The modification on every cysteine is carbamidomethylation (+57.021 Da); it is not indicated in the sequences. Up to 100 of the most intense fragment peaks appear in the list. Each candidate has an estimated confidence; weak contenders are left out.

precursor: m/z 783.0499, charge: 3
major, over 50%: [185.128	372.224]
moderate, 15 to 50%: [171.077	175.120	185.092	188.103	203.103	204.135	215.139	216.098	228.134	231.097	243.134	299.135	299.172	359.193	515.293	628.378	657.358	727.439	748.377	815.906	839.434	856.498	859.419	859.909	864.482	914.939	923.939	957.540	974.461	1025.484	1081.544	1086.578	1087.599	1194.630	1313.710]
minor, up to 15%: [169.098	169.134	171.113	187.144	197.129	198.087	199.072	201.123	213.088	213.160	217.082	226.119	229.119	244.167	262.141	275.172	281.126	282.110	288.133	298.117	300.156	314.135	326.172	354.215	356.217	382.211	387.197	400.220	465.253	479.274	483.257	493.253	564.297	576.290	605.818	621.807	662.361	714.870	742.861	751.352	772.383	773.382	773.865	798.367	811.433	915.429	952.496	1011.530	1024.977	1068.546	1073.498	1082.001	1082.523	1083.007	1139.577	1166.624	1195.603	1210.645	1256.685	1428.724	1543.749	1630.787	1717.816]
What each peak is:
y2 +DK: 262.141
y3 +P: 359.193
y4 +R: 515.293
y5 +L: 628.378
y6 +V: 727.439
y7 +E: 856.498
y8 +T: 957.540
y8(2+): 479.274
y9 +E: 1086.578
y11 +GL: 1256.685
y12 +G: 1313.710
y12(2+): 657.358
y13 +D: 1428.724
y13(2+): 714.870
y14 +D: 1543.749
y14(2+): 772.383
y15 +S: 1630.787
y15(2+): 815.906
y16 +S: 1717.816
y16(2+): 859.419
y17(2+) +E: 923.939
y18(2+) +T: 974.461
y19(2+) +T: 1024.977
y20(2+) +N: 1082.001
b2 +AL: 185.128
b3 +N: 299.172
b4 +T: 400.220
y17-H2O(2+): 914.939
y17-NH3(2+): 915.429
y20-NH3(2+): 1073.498
b4-H2O: 382.211
b5-H2O: 483.257
a4: 372.224
internal GL: 171.113
internal PD-CO: 185.092
internal NT-CO: 188.103
internal NT-H2O: 198.087
internal ES-H2O: 199.072
internal EV-CO: 201.123
internal TT: 203.103
internal PD: 213.088
internal VL: 213.160
internal LE-CO: 215.139
internal NT: 216.098
internal ES: 217.082
internal LN: 228.134
internal EV: 229.119
internal TE: 231.097
internal LE: 243.134
internal GLE: 300.156
y19(2+)+i: 1025.484
Peptide call: ALNTTESSDDGGLETEVLRPDK
Posterior probability: 99%
Other possibilities: none
Modified residues: none
Chemical formula: C96H159N27O41
Monoisotopic mass: 2346.1187 Da
Precursor mass error: +3.9 ppm
Explained intensity: 65%
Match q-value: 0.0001
Taxon: Caenorhabditis elegans
Observed mass: 2346.128 Da
Order not fixed by the main ion series: A1-L2, G12-L13, D21-K22

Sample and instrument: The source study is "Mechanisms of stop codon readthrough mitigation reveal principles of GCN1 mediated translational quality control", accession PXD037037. Species in the dataset: Caenorhabditis elegans and Homo sapiens. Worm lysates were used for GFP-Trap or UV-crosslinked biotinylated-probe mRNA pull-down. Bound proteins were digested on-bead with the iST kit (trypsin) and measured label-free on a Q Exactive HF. Peptides were produced with trypsin as the protease. MS instrument: Q Exactive HF | fragmentation: HCD.